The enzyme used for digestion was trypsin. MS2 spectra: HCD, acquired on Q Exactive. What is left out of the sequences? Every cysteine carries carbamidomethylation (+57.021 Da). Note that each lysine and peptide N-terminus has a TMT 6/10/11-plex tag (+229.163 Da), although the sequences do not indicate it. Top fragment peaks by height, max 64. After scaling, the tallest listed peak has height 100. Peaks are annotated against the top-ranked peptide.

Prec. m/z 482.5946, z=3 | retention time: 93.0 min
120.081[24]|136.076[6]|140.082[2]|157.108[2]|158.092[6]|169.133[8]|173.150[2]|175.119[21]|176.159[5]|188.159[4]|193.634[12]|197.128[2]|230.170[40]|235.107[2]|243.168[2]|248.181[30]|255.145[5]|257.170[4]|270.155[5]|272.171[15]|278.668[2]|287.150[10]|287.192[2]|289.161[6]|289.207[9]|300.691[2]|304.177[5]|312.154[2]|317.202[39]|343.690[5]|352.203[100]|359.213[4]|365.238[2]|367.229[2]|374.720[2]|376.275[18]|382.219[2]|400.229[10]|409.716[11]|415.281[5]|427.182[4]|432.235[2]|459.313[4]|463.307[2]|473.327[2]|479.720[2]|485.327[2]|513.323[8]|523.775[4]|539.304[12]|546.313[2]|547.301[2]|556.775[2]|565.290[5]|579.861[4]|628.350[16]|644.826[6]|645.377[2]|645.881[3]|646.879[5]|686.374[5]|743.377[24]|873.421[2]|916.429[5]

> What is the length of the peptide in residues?
It contains 10 residues.

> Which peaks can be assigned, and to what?
y1 = 175.12 | y2 = 272.17 | y3 = 400.23 | y4(2+) = 278.67 | y5(2+) = 352.20 | y6(2+) = 409.72 | y9(2+) = 565.29 | b1 = 317.20 | b3 = 513.32 | b4 = 628.35 | b5 = 743.38 | b7(2+) = 523.78 | y1-H2O = 157.11 | y1-NH3 = 158.09 | y2-NH3 = 255.15 | y3-H2O = 382.22 | y4-NH3 = 539.30 | y4-NH3(2+) = 270.16 | y5-NH3 = 686.37 | y5-NH3(2+) = 343.69 | y7-NH3 = 916.43 | y9-NH3(2+) = 556.78 | a1 = 289.21 | a3 = 485.33 | PV-CO internal = 169.13 | PV internal = 197.13 | FR internal = 304.18 | PVD internal = 312.15 | PVDD internal = 427.18 | FRQ internal = 432.24 | immonium F = 120.08 | tag ion = 230.17

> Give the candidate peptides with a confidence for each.
SPVDDFRQPR
Match confidence: 99%
Could also be: n/a

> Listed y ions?
y1, y2, y3, y4, y5, y6 and y9.